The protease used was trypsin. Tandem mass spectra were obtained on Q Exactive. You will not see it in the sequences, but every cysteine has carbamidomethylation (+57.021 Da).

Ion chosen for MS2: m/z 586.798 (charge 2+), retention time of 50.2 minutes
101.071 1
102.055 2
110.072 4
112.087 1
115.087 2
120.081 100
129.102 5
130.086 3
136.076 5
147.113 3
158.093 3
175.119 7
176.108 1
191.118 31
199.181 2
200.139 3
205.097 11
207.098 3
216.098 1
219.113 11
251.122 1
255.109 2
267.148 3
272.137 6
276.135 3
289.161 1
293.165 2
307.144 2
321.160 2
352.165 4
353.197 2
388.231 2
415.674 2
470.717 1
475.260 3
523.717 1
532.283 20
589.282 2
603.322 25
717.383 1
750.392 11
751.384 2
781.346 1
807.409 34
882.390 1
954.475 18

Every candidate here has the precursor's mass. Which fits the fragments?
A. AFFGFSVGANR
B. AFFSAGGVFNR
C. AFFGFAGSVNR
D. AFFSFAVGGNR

C, namely AFFGFAGSVNR.

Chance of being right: 99%
Ion assignments: Imm-R-NH3 = 112.09, Imm-F = 120.08, y1-NH3 = 158.09, y1 = 175.12, a2 = 191.12, internal-FG = 205.10, internal-AGS = 216.10, b2 = 219.11, y2-NH3 = 272.14, internal-GFA = 276.14, y2 = 289.16, internal-FFG = 352.17, y3 = 388.23, y4 = 475.26, y5 = 532.28, y6 = 603.32, y7 = 750.39, y8 = 807.41, y9 = 954.48